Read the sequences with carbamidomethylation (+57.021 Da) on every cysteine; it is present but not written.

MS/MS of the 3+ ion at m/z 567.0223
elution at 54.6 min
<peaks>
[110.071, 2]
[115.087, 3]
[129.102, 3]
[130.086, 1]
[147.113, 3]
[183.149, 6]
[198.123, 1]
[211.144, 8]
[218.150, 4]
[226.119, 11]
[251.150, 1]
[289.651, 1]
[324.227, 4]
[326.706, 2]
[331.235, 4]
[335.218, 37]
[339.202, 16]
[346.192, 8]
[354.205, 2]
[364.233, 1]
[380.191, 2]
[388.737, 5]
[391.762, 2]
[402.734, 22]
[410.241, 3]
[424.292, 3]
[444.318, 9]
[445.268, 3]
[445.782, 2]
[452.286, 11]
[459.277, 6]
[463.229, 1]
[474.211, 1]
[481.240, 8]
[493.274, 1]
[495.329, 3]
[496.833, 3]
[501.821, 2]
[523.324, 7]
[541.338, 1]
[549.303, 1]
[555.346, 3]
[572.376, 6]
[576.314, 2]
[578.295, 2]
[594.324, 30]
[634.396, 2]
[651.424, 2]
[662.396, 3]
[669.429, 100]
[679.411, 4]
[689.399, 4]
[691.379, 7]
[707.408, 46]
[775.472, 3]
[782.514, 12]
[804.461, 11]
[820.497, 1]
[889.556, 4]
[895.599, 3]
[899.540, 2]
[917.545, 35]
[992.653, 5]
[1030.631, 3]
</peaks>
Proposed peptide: LTEHLIPLLPQLLAK
Reliability: secure
Mods: none; Chemical formula: C81H139N19O20; Error: +0.4 ppm; Backbone bonds with an ion: 11 of 14; Precursor neutral mass: 1698.045 Da; Residues the ladder does not order: L1-H4
What each peak is:
- imm(H), 110.071
- y1-18, 129.102
- y1-17, 130.086
- y1, 147.113
- int(IP-28), 183.149
- int(PQ-28), 198.123
- int(IP), 211.144
- y2, 218.150
- int(PQ), 226.119
- int(HL), 251.150
- int(LIP), 324.227
- y6-17^2+, 326.706
- y3, 331.235
- y6^2+, 335.218
- int(LPQ), 339.202
- b6^2+, 354.205
- int(HLI), 364.233
- int(EHL), 380.191
- y7^2+, 391.762
- b7^2+, 402.734
- y4, 444.318
- int(LLPQ), 452.286
- b8^2+, 459.277
- b4-18, 463.229
- b4, 481.240
- int(EHLI), 493.274
- y9^2+, 496.833
- int(PQLLA), 523.324
- y5-17, 555.346
- y5, 572.376
- b5-18, 576.314
- b5, 594.324
- y6, 669.429
- a6, 679.411
- b6-18, 689.399
- b6, 707.408
- y7, 782.514
- b7, 804.461
- a8, 889.556
- y8, 895.599
- b8-18, 899.540
- b8, 917.545
- y9, 992.653
- b9, 1030.631

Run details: Conditions of this sample: run type: standard. MS2 fragmentation method: HCD. Material: synthetic peptides.